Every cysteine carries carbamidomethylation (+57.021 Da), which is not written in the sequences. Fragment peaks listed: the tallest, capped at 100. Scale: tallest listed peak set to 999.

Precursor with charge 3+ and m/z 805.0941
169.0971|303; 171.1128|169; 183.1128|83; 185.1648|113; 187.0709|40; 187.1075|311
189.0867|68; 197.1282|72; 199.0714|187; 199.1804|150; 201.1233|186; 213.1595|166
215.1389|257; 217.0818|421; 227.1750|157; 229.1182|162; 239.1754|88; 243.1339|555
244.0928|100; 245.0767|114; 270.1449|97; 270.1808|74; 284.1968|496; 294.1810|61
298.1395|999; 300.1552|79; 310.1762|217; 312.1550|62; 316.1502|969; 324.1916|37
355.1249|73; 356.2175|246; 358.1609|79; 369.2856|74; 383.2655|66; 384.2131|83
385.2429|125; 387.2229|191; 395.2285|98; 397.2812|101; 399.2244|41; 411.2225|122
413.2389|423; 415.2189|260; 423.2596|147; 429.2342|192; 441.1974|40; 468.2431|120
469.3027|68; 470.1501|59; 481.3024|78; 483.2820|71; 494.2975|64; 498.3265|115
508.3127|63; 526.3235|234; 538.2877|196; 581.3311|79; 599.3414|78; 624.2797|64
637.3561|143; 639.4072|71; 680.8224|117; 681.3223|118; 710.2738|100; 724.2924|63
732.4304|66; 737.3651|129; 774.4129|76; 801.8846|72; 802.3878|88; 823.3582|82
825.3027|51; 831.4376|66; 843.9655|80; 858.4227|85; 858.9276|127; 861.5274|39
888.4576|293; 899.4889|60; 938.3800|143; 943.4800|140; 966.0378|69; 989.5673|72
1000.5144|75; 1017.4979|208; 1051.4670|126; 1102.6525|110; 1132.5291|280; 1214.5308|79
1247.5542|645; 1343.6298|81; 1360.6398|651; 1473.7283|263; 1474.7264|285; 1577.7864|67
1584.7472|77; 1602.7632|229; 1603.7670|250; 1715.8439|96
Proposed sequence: VSEVLGLLEILDDEGGHVDLYK
Probability: 0.90
Alternatives: none
Molecular formula: C108H173N25O37 | Calculated mass: 2412.2424 Da | Explained intensity: 78% | Cleavages seen: 18 of 21 | Protein match: ABC transporter ATP-binding protein, putative (COPRO5265_0288, B5Y7A8) | Residues: 10-31 | Species: Coprothermobacter proteolyticus | Precursor neutral mass: 2412.260 Da | Order not shown by the fragments: V1-S2, G6-L7, Y21-K22
Assignments:
m/z 169.10: b2-H2O
m/z 171.11: int LG
m/z 185.16: int VL-CO
m/z 187.07: int EG
m/z 187.11: b2
m/z 189.09: int SE-CO
m/z 199.07: int SE-H2O
m/z 199.18: int LL-CO
m/z 201.12: int EV-CO
m/z 213.16: int VL
m/z 215.14: int LE-CO
m/z 217.08: int SE
m/z 227.18: int LL
m/z 229.12: int EV
m/z 243.13: int LE
m/z 244.09: int EGG
m/z 245.08: int DE
m/z 270.18: int VLG
m/z 284.20: int LGL
m/z 298.14: b3-H2O
m/z 310.18: y2
m/z 316.15: b3
m/z 356.22: int LLE
m/z 383.27: int VLGL
m/z 387.22: a4
m/z 397.28: int LGLL
m/z 399.22: int EVLG
m/z 413.24: int GLLE
m/z 415.22: b4
m/z 423.26: y3
m/z 429.23: int SEVL
m/z 469.30: int LLEI
m/z 538.29: y4
m/z 624.28: y11++
m/z 637.36: y5
m/z 680.82: y12++
m/z 681.32: y12++ isotope
m/z 737.37: y13++
m/z 774.41: y6
m/z 801.88: y14++
m/z 802.39: y14++ isotope
m/z 831.44: y7
m/z 858.42: y15++
m/z 858.93: y15++ isotope
m/z 888.46: y8
m/z 943.48: y17++
m/z 1017.50: y9
m/z 1132.53: y10
m/z 1247.55: y11
m/z 1360.64: y12
m/z 1473.73: y13
m/z 1474.73: y13 isotope
m/z 1584.75: y14-H2O
m/z 1602.76: y14
m/z 1603.77: y14 isotope
m/z 1715.84: y15

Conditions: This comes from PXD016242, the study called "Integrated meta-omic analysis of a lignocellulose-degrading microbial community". Sample conditions: organism: SEM1b microbial consortium (Ruminiclostridium thermocellum, Coprothermobacter proteolyticus, Methanothermobacter thermautotrophicus and others); material: cells from culture; medium: spruce cellulose medium; time: 13 h. Protein cleavage by trypsin. Tandem mass spectra were obtained on Q Exactive by means of HCD fragmentation.